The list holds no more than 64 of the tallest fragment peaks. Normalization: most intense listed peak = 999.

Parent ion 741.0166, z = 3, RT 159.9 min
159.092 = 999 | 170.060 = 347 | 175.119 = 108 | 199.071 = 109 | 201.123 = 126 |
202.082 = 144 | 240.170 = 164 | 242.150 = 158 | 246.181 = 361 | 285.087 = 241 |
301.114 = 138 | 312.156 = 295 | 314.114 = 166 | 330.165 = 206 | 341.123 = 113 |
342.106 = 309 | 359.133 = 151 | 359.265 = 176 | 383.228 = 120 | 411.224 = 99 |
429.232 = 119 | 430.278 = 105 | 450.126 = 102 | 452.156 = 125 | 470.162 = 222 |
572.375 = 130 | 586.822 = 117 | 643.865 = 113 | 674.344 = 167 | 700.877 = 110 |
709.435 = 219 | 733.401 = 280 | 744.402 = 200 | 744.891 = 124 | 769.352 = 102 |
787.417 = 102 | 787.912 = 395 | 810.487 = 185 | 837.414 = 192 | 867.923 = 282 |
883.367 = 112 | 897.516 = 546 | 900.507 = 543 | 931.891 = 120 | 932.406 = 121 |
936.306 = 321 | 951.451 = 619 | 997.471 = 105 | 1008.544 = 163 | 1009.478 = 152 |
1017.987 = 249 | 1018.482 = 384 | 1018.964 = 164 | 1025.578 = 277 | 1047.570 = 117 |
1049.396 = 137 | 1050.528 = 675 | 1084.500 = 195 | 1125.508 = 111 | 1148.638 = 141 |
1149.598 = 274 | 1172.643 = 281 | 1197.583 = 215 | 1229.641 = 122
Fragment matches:
y2 +VK 246.181
y3 +I 359.265
y5 +NV 572.375
y6 +H 709.435
y7 +T 810.487
y8 +S 897.516
y9 +Q 1025.578
y10 +F 1172.643
y10^2 586.822
y12^2 +DL 700.877
y13^2 +S 744.402
y14^2 +S 787.912
y15^2 +C[Carbamidomethyl] 867.923
y18^2 +N[Deamidated]GQ 1017.987
b3 +WN[Deamidated]G 359.133
b8 936.306
b9 +L 1049.396
b16^2 931.891
y9-NH3 1008.544
y17-H2O^2 951.451
y18-NH3^2 1009.478
b2-NH3 285.087
b3-H2O 341.123
b3-NH3 342.106
b4-NH3 470.162
N[Deamidated]GQ internal 301.114
C[Carbamidomethyl]SSD internal 450.126
Imm-W 159.092
y18^2 isotope 1018.482
Sequence: WN[Deamidated]GQC[Carbamidomethyl]SSDLFQSTHNVIVK (0.99)
Precursor mass error: +0.5 ppm
Protein match: ETS homologous factor (EHF, Q9NZC4)
Residues: 113-131
Taxon: Homo sapiens
Order not fixed by the main ion series: N2-G3, N15-V16, V18-K19

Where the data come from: The sample derives from Homo sapiens. Sample conditions: strain: LoVo. Enzyme used for proteolysis: trypsin. Fragmentation method: HCD.